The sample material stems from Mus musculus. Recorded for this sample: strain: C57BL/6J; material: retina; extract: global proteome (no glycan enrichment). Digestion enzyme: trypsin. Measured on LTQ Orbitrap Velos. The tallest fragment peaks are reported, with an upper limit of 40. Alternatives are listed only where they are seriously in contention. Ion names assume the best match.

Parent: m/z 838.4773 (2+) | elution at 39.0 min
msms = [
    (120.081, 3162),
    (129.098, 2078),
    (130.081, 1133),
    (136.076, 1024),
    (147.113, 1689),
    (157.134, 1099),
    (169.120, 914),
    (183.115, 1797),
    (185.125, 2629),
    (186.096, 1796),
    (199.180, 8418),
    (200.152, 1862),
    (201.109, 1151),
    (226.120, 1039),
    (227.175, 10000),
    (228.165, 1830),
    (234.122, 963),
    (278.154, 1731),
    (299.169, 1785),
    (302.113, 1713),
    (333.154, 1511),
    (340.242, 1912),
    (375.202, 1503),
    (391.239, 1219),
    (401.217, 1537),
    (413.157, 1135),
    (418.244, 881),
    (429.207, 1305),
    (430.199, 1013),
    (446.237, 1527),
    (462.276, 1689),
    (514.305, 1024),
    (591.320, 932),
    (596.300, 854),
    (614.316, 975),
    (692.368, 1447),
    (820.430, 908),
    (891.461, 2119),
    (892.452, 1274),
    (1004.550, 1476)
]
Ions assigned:
y1 +K: 147.113
y2 +M: 278.154
y3 +L: 391.239
y4 +A: 462.276
y5 +E: 591.320
y6 +T: 692.368
y7 +Q: 820.430
y8 +A: 891.461
y8++: 446.237
y9 +L: 1004.550
b2 +IL: 227.175
a2: 199.180
int ANF: 333.154
int NFL: 375.202
imm F: 120.081
Suggested sequence: ILLANFLAQTEALMK
Reliability: confident, 99%
Modifications: none; Elemental formula: C77H130N18O21S; Calculated monoisotopic mass: 1674.9379 Da; Error: +1.3 ppm; Share of listed intensity explained: 53%; Cleavages seen: 10 of 14; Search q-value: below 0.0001; Neutral mass: 1674.940 Da; Residues the ladder does not order: L3-F6